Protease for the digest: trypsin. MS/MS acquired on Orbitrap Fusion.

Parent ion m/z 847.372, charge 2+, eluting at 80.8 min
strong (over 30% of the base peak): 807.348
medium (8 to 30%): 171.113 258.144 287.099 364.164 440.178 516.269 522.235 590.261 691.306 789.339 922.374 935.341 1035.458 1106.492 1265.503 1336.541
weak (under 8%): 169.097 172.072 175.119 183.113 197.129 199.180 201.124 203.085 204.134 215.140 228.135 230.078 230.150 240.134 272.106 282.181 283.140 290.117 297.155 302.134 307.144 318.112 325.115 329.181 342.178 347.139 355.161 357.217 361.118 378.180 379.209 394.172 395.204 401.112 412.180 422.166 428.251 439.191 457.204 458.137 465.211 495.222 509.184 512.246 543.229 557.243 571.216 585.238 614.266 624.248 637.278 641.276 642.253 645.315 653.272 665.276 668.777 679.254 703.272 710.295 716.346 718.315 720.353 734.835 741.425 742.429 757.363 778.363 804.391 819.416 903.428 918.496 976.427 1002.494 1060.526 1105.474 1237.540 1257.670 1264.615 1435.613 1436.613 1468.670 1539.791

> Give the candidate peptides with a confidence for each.
GLGNDMALDPGMGTC(+57.02)GK (confidence 99%)

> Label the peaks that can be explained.
807.348 = y8, 1106.492 = y11, 922.374 = y9, 364.164 = y3, 522.235 = y5, 1035.458 = y10, 287.099 = int. GND, 789.339 = y8-H2O, 171.113 = b2, 440.178 = b5-NH3, 710.295 = y7, 642.253 = b7-NH3, 653.272 = y6, 465.211 = y4, 457.204 = b5, 571.216 = b6-NH3, 1237.540 = y12, 439.191 = b5-H2O, 204.134 = y2, 272.106 = int. MGT-H2O, 228.135 = b3, 290.117 = int. MGT, 172.072 = int. GN, 342.178 = b4, 361.118 = int. NDM, 230.078 = int. ND, 641.276 = b7-H2O, 203.085 = int. MA, 318.112 = int. DMA, 347.139 = y3-NH3
Likely also present: SGIVAC(+57.02)EEMAEHGFR, 2+, precursor 846.88. Ions: 175.119 = y1, 258.144 = b3, 379.209 = y3, 428.251 = b5, 516.269 = y4, 716.346 = y6, 976.427 = y8, 1105.474 = y9, 1265.503 = y10, 1336.541 = y11, 1435.613 = y12